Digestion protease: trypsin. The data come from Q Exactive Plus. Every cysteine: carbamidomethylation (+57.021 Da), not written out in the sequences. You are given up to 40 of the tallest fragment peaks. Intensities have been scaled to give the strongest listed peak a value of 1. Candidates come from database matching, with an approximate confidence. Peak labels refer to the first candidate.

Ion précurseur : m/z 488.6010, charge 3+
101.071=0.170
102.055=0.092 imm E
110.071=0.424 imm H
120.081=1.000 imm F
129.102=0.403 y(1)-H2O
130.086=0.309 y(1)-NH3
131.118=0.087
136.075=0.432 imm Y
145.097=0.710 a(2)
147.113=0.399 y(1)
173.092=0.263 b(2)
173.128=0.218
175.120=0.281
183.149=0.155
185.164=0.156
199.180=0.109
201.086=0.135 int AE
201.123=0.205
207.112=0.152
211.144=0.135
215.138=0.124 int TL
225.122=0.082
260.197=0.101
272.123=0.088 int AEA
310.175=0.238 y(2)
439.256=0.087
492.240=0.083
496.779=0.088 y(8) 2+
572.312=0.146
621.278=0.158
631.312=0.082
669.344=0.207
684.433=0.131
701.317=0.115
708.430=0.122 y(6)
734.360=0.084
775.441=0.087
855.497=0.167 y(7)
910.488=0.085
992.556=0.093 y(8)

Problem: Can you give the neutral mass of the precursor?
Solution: The expression (m/z − 1.00728) × 3 evaluates to 1462.781 Da.

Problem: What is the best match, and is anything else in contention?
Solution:
- TAEAVHFATLLYK, 99%

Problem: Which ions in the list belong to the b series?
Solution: b2.

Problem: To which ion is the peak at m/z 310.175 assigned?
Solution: m/z 310.175 is labelled y(2), which refers to the last 2 residues (YK), charge 1+.

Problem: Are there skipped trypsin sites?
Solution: There are none.